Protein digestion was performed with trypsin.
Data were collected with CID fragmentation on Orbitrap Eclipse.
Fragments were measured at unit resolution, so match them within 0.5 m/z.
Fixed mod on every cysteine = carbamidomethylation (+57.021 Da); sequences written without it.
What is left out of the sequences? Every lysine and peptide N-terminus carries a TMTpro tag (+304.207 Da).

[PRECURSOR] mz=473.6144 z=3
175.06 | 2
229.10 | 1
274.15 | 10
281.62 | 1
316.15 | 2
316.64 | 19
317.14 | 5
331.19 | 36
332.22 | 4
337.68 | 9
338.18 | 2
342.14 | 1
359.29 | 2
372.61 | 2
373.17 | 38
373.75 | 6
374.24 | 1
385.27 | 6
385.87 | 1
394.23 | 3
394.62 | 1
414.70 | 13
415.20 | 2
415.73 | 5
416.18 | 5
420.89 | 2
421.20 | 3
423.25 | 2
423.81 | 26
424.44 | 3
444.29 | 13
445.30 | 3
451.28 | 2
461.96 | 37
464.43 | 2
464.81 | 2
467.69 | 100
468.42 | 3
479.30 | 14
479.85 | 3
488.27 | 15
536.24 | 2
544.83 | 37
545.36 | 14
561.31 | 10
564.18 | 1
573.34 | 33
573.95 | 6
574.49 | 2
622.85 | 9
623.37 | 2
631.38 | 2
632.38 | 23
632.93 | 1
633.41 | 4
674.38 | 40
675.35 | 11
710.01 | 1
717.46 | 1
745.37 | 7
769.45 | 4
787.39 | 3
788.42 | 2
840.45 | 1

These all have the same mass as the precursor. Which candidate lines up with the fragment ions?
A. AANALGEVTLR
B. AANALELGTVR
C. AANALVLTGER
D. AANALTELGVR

It is D, AANALTELGVR. The b and y ions that match come to 9 for A, 10 for B, 9 for C and 12 for D.

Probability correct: 0.99
Peak assignments:
| m/z | ion |
|---|---|
| 274.15 | y2+ +VR |
| 331.19 | y3+ +G |
| 444.29 | y4+ +L |
| 674.38 | y6+ +TE |
| 337.68 | y6++ |
| 787.39 | y7+ +L |
| 394.23 | y7++ |
| 561.31 | b3+ +AAN |
| 632.38 | b4+ +A |
| 316.64 | b4++ |
| 745.37 | b5+ +L |
| 373.17 | b5++ |
| 423.81 | b6++ +T |
| 488.27 | b7++ +E |
| 544.83 | b8++ +L |
| 622.85 | b10++ +GV |
| 769.45 | y7-H2O+ |
| 385.27 | y7-H2O++ |
| 414.70 | b6-H2O++ |
| 479.30 | b7-H2O++ |
| 573.34 | y5+ or b9++ |
| 467.69 | p-H2O+++ |
| 445.30 | y4+ isotope |
| 675.35 | y6+ isotope |
| 788.42 | y7+ isotope |